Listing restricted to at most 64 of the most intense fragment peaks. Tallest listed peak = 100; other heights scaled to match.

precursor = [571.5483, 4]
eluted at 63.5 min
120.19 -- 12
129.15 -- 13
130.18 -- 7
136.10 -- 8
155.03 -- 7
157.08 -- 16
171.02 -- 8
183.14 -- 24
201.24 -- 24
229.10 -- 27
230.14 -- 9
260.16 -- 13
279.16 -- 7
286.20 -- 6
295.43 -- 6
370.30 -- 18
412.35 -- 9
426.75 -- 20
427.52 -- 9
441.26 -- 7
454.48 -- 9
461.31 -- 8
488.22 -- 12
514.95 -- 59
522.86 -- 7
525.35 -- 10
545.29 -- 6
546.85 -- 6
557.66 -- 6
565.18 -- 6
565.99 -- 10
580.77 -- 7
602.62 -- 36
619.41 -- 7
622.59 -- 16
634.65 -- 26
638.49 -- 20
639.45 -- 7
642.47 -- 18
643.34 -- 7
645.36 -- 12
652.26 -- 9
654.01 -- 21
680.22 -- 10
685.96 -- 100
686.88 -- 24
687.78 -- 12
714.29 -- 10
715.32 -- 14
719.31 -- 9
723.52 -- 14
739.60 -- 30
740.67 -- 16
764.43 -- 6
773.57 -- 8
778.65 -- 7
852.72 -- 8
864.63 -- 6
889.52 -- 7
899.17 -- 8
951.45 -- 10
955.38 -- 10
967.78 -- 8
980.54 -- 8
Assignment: IDPGPAMDKDLYDLPPRELK (0.99)
Modified residues: none
Elemental formula: C102H163N25O32S
Calculated monoisotopic mass: 2282.1617 Da
Organism: Methylorubrum extorquens
Residues whose order the peaks leave open: I1-D2, P3-G4, P5-K9, Y12-D13, R17-E18, L19-K20
Ions assigned:
120.19 -- 12 [unknown]
129.15 -- 13 [y1-H2O]
130.18 -- 7 [unknown]
136.10 -- 8 [immonium Y]
155.03 -- 7 [unknown]
157.08 -- 16 [unknown]
171.02 -- 8 [unknown]
183.14 -- 24 [unknown]
201.24 -- 24 [a2]
229.10 -- 27 [b2]
230.14 -- 9 [unknown]
260.16 -- 13 [y2]
279.16 -- 7 [unknown]
286.20 -- 6 [unknown]
295.43 -- 6 [unknown]
370.30 -- 18 [y6++]
412.35 -- 9 [unknown]
426.75 -- 20 [y7++]
427.52 -- 9 [unknown]
441.26 -- 7 [unknown]
454.48 -- 9 [unknown]
461.31 -- 8 [unknown]
488.22 -- 12 [unknown]
514.95 -- 59 [unknown]
522.86 -- 7 [unknown]
525.35 -- 10 [unknown]
545.29 -- 6 [y4]
546.85 -- 6 [unknown]
557.66 -- 6 [unknown]
565.18 -- 6 [unknown]
565.99 -- 10 [y9++]
580.77 -- 7 [unknown]
602.62 -- 36 [unknown]
619.41 -- 7 [unknown]
622.59 -- 16 [y10++]
634.65 -- 26 [y16+++]
638.49 -- 20 [unknown]
639.45 -- 7 [unknown]
642.47 -- 18 [y5]
643.34 -- 7 [y5 13C]
645.36 -- 12 [unknown]
652.26 -- 9 [unknown]
654.01 -- 21 [unknown]
680.22 -- 10 [y11++]
685.96 -- 100 [y18+++]
686.88 -- 24 [unknown]
687.78 -- 12 [unknown]
714.29 -- 10 [unknown]
715.32 -- 14 [unknown]
719.31 -- 9 [unknown]
723.52 -- 14 [unknown]
739.60 -- 30 [y6]
740.67 -- 16 [y6 13C]
764.43 -- 6 [unknown]
773.57 -- 8 [unknown]
778.65 -- 7 [unknown]
852.72 -- 8 [y7]
864.63 -- 6 [unknown]
889.52 -- 7 [unknown]
899.17 -- 8 [unknown]
951.45 -- 10 [y16++]
955.38 -- 10 [unknown]
967.78 -- 8 [unknown]
980.54 -- 8 [unknown]

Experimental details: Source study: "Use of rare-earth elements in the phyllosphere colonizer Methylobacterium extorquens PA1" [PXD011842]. Biological source: Methylorubrum extorquens PA1. Sample details: strain: PA1; material: bacterial cells. Cleaved with trypsin. Setup: Orbitrap Fusion, HCD. Fragment masses are of low resolution, good to about 0.5 m/z.